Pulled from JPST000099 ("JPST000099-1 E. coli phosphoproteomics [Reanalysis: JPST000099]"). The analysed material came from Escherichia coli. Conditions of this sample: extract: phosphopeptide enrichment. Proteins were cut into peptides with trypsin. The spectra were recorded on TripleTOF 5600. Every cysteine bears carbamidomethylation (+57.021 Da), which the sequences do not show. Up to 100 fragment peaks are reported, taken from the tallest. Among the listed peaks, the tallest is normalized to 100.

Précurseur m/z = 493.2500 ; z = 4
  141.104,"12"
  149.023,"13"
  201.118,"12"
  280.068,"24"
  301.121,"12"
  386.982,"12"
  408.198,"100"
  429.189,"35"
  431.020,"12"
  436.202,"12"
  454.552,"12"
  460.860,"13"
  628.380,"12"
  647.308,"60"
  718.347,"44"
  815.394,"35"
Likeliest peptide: EMVGLANNNIVPAEDLDR (60%); alternatively anything else (40%)
Neutral mass: 1968.971 Da
Fragment assignments:
ion	m/z
y(5)	647.308
y(6)	718.347
y(7)	815.394
y(7) 2+	408.198